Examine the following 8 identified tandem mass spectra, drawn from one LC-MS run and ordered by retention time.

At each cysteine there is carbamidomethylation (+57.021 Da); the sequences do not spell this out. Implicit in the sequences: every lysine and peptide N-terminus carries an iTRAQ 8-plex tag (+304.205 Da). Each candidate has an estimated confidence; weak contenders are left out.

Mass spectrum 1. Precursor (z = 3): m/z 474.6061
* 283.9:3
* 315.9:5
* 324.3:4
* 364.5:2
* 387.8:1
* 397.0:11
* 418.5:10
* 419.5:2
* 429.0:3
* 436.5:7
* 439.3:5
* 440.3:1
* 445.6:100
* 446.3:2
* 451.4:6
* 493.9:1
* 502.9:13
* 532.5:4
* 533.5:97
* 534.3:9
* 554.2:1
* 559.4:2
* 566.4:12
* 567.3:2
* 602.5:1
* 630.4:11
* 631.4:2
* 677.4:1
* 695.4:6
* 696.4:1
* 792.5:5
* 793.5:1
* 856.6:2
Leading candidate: LDPPEDK
P(correct): 0.99
Elemental formula: C49[13C]14H104N14[15N]2O20
Calculated monoisotopic mass: 1420.8023 Da
Measured neutral mass: 1420.796 Da
Fragment assignments: {"y1": 451.4, "y2": 566.4, "y2 2+": 283.9, "y3": 695.4, "y4": 792.5, "y4 2+": 397.0, "y5 2+": 445.6, "y6 2+": 502.9, "b1": 418.5, "b2": 533.5, "b3": 630.4, "b5": 856.6, "b5 2+": 429.0, "y5-H2O 2+": 436.5, "b1 isotope": 419.5, "b2 isotope": 534.3, "y2 isotope": 567.3, "b3 isotope": 631.4, "y3 isotope": 696.4, "y4 isotope": 793.5}

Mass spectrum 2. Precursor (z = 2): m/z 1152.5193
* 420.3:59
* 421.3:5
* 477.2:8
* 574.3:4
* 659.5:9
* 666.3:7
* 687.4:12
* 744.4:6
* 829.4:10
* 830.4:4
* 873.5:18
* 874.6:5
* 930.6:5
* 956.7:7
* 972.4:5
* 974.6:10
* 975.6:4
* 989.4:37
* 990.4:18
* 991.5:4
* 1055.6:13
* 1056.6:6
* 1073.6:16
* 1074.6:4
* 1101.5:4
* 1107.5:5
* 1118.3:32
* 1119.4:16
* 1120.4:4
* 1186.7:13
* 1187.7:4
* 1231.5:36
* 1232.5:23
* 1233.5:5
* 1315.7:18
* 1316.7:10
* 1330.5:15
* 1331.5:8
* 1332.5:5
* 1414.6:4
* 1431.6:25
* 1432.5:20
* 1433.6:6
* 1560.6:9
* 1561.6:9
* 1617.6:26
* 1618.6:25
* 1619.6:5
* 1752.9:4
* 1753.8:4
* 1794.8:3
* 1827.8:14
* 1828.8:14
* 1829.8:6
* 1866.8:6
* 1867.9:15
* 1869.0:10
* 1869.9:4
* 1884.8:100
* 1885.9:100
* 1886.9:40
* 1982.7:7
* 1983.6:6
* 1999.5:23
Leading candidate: DGPLGETVLECYNCGCR
P(correct): 0.99
Elemental formula: C87[13C]7H150N27[15N]O33S3
Calculated monoisotopic mass: 2303.0287 Da
Measured neutral mass: 2303.024 Da
Fragment assignments: {"y5": 666.3, "y6": 829.4, "y7": 989.4, "y8": 1118.3, "y9": 1231.5, "y10": 1330.5, "y11": 1431.6, "y12": 1560.6, "y13": 1617.6, "y15": 1827.8, "y16": 1884.8, "b1": 420.3, "b2": 477.2, "b3": 574.3, "b4": 687.4, "b5": 744.4, "b6": 873.5, "b7": 974.6, "b8": 1073.6, "b9": 1186.7, "b10": 1315.7, "b13": 1752.9, "y7-NH3": 972.4, "y8-NH3": 1101.5, "y11-NH3": 1414.6, "y16-H2O": 1866.8, "b8-H2O": 1055.6, "a4": 659.5, "b1 isotope": 421.3, "y6 isotope": 830.4, "b6 isotope": 874.6, "b7 isotope": 975.6, "y7 isotope": 990.4, "b8 isotope": 1074.6, "y8 isotope": 1119.4, "b9 isotope": 1187.7, "y9 isotope": 1232.5, "b10 isotope": 1316.7, "y10 isotope": 1331.5, "y11 isotope": 1432.5, "y12 isotope": 1561.6, "y13 isotope": 1618.6, "b13 isotope": 1753.8, "y15 isotope": 1828.8, "y16 isotope": 1885.9}

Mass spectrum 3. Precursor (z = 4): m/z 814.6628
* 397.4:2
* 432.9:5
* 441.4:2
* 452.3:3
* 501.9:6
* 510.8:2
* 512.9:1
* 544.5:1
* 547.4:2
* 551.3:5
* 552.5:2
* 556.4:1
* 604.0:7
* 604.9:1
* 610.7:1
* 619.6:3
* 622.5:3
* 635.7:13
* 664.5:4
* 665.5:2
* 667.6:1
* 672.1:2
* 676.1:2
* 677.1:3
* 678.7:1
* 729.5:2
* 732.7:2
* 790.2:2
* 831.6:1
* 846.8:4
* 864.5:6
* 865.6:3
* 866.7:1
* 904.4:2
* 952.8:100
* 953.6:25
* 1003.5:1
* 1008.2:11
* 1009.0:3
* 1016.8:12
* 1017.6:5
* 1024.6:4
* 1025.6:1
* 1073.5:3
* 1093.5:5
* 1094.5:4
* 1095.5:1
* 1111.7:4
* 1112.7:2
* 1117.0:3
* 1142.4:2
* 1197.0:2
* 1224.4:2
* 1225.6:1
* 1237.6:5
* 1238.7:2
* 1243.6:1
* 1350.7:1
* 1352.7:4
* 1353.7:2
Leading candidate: M(+15.99)VIEACSLQPDIDILPHGDQTQIGER
P(correct): 0.99
Elemental formula: C131[13C]7H227N38[15N]O47S2
Calculated monoisotopic mass: 3254.6218 Da
Measured neutral mass: 3254.622 Da
Fragment assignments: {"y11": 1237.6, "y14 2+": 790.2, "y17 2+": 952.8, "y17 3+": 635.7, "y18 2+": 1016.8, "b1": 452.3, "b2": 551.3, "b3": 664.5, "b5": 864.5, "b6": 1024.6, "b7": 1111.7, "b9": 1352.7, "y18-NH3 2+": 1008.2, "b7-H2O": 1093.5, "b2 isotope": 552.5, "b3 isotope": 665.5, "b5 isotope": 865.6, "b6 isotope": 1025.6, "b7-H2O isotope": 1094.5, "b7 isotope": 1112.7, "y11 isotope": 1238.7, "b9 isotope": 1353.7}

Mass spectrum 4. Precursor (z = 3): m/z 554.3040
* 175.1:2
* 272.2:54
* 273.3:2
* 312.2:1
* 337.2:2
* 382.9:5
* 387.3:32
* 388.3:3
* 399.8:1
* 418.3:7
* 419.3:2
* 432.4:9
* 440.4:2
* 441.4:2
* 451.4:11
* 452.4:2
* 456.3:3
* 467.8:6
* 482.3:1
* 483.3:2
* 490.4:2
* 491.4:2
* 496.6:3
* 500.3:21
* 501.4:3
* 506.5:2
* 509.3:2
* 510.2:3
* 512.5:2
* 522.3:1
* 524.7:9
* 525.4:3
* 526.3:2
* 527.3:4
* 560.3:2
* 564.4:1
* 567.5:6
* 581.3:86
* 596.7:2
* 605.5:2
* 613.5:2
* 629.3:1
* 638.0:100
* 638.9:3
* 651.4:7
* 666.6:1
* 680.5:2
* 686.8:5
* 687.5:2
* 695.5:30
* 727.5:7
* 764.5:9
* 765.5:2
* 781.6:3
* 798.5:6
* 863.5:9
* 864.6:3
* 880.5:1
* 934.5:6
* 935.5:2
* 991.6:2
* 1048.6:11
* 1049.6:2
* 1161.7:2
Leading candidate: DACLVANILDPR
P(correct): 0.99
Elemental formula: C64[13C]7H121N20[15N]O22S
Calculated monoisotopic mass: 1659.8921 Da
Measured neutral mass: 1659.890 Da
Fragment assignments: {"y2": 272.2, "y3": 387.3, "y4": 500.3, "y6": 727.5, "y7": 798.5, "b2": 491.4, "b3": 651.4, "b4": 764.5, "b5": 863.5, "b5 2+": 432.4, "b6": 934.5, "b6 2+": 467.8, "b7": 1048.6, "b7 2+": 524.7, "b8": 1161.7, "b8 2+": 581.3, "b9 2+": 638.0, "b10 2+": 695.5, "y3 isotope": 388.3, "y4 isotope": 501.4, "b4 isotope": 765.5, "b5 isotope": 864.6, "b6 isotope": 935.5, "b7 isotope": 1049.6}

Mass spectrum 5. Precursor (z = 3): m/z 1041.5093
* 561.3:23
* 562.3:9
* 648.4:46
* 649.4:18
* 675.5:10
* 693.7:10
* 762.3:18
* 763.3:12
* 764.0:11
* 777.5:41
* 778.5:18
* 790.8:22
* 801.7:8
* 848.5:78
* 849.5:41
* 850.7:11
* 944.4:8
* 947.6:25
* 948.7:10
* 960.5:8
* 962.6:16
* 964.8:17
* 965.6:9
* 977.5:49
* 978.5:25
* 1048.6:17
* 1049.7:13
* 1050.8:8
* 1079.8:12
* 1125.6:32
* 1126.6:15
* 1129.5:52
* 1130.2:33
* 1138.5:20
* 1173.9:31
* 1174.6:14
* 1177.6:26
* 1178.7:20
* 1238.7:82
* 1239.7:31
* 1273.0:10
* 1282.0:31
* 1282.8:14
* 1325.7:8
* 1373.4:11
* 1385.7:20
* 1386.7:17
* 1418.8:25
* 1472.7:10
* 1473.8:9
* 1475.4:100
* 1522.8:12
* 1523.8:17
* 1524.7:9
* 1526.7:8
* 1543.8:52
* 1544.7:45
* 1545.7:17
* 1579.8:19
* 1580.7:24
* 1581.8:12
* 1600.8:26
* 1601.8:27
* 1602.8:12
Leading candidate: ELQEGTYIM(+15.99)SAGPTFETVAESCLLR
P(correct): 0.99
Elemental formula: C128[13C]7H216N33[15N]O46S2
Calculated monoisotopic mass: 3121.5255 Da
Measured neutral mass: 3121.506 Da
Fragment assignments: {"y4": 561.3, "y5": 648.4, "y6": 777.5, "y7": 848.5, "y8": 947.6, "y9": 1048.6, "y10": 1177.6, "y13": 1522.8, "y14": 1579.8, "b3": 675.5, "b6": 962.6, "b7": 1125.6, "b8": 1238.7, "b9": 1385.7, "b10": 1472.7, "b11": 1543.8, "b12": 1600.8, "b19 2+": 1173.9, "b21 2+": 1282.0, "b11-NH3": 1526.7, "y4 isotope": 562.3, "y5 isotope": 649.4, "y6 isotope": 778.5, "y8 isotope": 948.7, "y9 isotope": 1049.7, "b7 isotope": 1126.6, "y10 isotope": 1178.7, "b8 isotope": 1239.7, "b9 isotope": 1386.7, "b10 isotope": 1473.8, "b11 isotope": 1544.7, "y14 isotope": 1580.7, "b12 isotope": 1601.8}

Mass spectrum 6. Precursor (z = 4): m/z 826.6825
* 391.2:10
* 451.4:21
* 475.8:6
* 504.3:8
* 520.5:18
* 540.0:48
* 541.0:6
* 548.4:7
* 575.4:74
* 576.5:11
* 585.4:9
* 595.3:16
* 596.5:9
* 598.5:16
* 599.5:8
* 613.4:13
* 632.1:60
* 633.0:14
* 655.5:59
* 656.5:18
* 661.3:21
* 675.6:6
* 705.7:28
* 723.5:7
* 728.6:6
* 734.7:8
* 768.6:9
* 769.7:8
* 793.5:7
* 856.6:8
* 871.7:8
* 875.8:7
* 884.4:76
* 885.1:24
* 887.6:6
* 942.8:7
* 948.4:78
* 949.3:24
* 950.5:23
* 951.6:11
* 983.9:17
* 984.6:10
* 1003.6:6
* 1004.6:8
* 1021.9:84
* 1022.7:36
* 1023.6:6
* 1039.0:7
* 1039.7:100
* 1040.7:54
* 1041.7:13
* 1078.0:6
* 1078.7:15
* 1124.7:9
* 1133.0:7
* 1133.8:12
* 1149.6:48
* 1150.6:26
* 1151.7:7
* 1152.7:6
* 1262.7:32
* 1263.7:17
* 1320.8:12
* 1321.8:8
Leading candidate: NECLEAGALFQDPSFPALPSSLGFK
P(correct): 0.99
Elemental formula: C136[13C]14H231N35[15N]2O44S
Calculated monoisotopic mass: 3302.7107 Da
Measured neutral mass: 3302.701 Da
Fragment assignments: {"y1": 451.4, "y2": 598.5, "y3": 655.5, "y4": 768.6, "y7": 1039.7, "y10": 1320.8, "y10 2+": 661.3, "y11 2+": 734.7, "y14 2+": 884.4, "y15 2+": 948.4, "y16 2+": 1021.9, "b2": 548.4, "b5": 950.5, "b5 2+": 475.8, "b7 2+": 540.0, "b8": 1149.6, "b8 2+": 575.4, "b9": 1262.7, "b9 2+": 632.1, "b10 2+": 705.7, "b6-H2O": 1003.6, "b6-NH3": 1004.6, "a4": 793.5, "y7 2+ or a2": 520.5, "y2 isotope": 599.5, "y3 isotope": 656.5, "b5 isotope": 951.6, "y7 isotope": 1040.7, "b8 isotope": 1150.6, "b9 isotope": 1263.7, "y10 isotope": 1321.8}

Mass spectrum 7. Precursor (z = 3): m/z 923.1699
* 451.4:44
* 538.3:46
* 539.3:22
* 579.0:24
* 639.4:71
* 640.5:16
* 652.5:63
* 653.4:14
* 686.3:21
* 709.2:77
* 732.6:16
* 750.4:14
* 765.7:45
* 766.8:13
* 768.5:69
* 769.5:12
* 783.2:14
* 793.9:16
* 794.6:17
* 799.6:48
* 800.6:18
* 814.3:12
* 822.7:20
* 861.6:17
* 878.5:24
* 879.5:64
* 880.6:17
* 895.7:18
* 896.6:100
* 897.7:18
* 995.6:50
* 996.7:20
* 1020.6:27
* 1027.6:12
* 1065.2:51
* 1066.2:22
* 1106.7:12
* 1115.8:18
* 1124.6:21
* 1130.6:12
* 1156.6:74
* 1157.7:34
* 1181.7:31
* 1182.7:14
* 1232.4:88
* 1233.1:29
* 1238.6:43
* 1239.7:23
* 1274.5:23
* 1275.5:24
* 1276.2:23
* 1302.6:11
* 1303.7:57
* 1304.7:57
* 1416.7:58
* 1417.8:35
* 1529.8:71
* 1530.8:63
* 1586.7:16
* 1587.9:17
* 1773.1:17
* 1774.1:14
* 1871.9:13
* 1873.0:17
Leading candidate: AYFILDEFLLGGEVQETSK
P(correct): 0.99
Elemental formula: C114[13C]14H199N27[15N]2O38
Calculated monoisotopic mass: 2766.4941 Da
Measured neutral mass: 2766.488 Da
Fragment assignments: {"y1": 451.4, "y2": 538.3, "y3": 639.4, "y4": 768.5, "y5": 896.6, "y6": 995.6, "y7": 1124.6, "y8": 1181.7, "y9": 1238.6, "b3": 686.3, "b4": 799.6, "b6": 1027.6, "b7": 1156.6, "b7 2+": 579.0, "b8": 1303.7, "b8 2+": 652.5, "b9": 1416.7, "b9 2+": 709.2, "b10": 1529.8, "b10 2+": 765.7, "b11 2+": 793.9, "b12 2+": 822.7, "b13": 1773.1, "b14": 1871.9, "b16 2+": 1065.2, "b17 2+": 1115.8, "y4-H2O": 750.4, "y5-NH3": 879.5, "y3 isotope": 640.5, "y4 isotope": 769.5, "b4 isotope": 800.6, "y5-NH3 isotope": 880.6, "y5 isotope": 897.7, "y6 isotope": 996.7, "b7 isotope": 1157.7, "y8 isotope": 1182.7, "y9 isotope": 1239.7, "b8 isotope": 1304.7, "b9 isotope": 1417.8, "b10 isotope": 1530.8, "b13 isotope": 1774.1, "b14 isotope": 1873.0}

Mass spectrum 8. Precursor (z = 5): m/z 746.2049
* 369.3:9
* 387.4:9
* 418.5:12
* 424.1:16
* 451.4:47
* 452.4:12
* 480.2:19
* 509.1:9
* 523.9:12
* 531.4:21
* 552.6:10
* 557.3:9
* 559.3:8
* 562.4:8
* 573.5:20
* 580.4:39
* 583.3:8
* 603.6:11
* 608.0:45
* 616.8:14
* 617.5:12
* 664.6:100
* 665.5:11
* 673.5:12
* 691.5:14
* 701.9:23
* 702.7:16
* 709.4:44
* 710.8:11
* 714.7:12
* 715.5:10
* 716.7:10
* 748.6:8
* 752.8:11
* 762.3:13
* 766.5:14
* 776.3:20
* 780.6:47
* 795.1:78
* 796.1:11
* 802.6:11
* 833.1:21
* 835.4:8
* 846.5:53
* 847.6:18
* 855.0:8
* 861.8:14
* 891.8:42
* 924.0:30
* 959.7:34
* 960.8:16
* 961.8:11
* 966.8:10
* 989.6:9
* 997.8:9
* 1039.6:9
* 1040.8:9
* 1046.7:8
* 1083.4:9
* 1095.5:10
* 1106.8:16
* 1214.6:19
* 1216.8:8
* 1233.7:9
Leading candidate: LISEVIGESLGIPM(+15.99)SVLM(+15.99)GANIASEVAEEK
P(correct): 0.90
Elemental formula: C148[13C]14H276N38[15N]2O54S2
Calculated monoisotopic mass: 3725.9932 Da
Measured neutral mass: 3725.988 Da
Fragment assignments: {"y1": 451.4, "y2": 580.4, "y3": 709.4, "y4": 780.6, "y14 2+": 891.8, "y18 2+": 1106.8, "b1": 418.5, "b2": 531.4, "b5": 846.5, "b6": 959.7, "b15 2+": 924.0, "y2-H2O": 562.4, "y1 isotope": 452.4, "b5 isotope": 847.6, "b6 isotope": 960.8}

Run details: Organism of origin: Rattus rattus. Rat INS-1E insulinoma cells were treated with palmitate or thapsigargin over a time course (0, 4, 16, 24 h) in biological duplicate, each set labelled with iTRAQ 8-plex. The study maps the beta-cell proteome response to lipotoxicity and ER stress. Experimental condition: material: INS-1E insulinoma cells; strain: INS-1E. Protein cleavage by trypsin. Acquisition: CID on LTQ Orbitrap Velos. Expect fragment mass errors of up to 0.5 m/z.